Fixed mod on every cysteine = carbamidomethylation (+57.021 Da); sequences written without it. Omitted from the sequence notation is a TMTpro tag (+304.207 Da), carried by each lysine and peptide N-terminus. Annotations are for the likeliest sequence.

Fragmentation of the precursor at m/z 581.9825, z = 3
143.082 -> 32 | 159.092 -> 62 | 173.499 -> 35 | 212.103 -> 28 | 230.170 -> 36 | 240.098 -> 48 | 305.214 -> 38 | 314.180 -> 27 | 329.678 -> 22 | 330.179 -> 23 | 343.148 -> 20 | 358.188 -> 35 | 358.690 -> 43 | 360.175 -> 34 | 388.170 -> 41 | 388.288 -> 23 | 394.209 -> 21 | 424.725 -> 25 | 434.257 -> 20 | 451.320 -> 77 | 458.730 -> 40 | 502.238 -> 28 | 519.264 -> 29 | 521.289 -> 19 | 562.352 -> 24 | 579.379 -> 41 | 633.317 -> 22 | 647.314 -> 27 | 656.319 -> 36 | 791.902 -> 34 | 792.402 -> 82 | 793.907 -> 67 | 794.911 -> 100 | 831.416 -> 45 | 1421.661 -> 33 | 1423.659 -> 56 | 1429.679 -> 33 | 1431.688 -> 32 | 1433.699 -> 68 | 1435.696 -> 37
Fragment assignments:
mz,ion
159.09,immonium W
305.21,intact tag
424.73,b4++
434.26,b1
451.32,y1
562.35,y2-NH3
579.38,y2
647.31,b7++
831.42,b4-NH3
Peptide candidates:
- EREEMWQK	99%
Modified residues: only the fixed ones
Theoretical neutral mass: 1742.9271 Da
Precursor error: -0.8 ppm
Bonds covered: 4 of 7
Observed mass: 1742.926 Da
Order taken from the database: R2-E4, M5-W6

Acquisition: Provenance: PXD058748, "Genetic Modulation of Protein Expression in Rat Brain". The sample originates from Rattus norvegicus. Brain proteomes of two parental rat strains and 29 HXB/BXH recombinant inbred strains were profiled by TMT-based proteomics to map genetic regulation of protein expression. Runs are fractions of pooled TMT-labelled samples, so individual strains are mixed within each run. Recorded for this sample: material: whole brain. The peptides result from digestion with trypsin. Tandem mass spectra were obtained on Orbitrap Fusion by means of HCD fragmentation.